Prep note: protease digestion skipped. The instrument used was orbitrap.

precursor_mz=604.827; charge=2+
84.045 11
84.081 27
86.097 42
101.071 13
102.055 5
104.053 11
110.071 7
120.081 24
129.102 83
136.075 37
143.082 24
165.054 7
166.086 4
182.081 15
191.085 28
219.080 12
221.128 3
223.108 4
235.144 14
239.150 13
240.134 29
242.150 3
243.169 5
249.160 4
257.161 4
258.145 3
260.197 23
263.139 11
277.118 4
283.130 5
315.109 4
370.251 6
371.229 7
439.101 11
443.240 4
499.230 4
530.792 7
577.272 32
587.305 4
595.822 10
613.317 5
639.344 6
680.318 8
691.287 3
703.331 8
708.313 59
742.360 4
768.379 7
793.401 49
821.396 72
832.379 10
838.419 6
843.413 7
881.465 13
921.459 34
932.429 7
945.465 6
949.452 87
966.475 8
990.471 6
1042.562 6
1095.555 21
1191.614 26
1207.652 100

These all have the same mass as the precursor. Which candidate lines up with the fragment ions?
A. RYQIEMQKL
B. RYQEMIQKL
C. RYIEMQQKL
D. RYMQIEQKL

B, peptide RYQEMIQKL. b and y ions matched in the spectrum: 3 for A, 5 for B, 3 for C and 3 for D.

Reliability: 99%
Labelled peaks: 84.045: E-H2O immonium; 84.081: K-NH3 immonium; 86.097: L/I immonium; 101.071: Q immonium; 102.055: E immonium; 104.053: M immonium; 136.075: Y immonium; 243.169: y(2)-NH3; 260.197: y(2); 371.229: y(3)-NH3; 577.272: b(4); 595.822: precursor-H2O²⁺; 680.318: a(5); 691.287: b(5)-NH3; 708.313: b(5); 793.401: a(6); 821.396: b(6); 921.459: a(7); 932.429: b(7)-NH3; 949.452: b(7)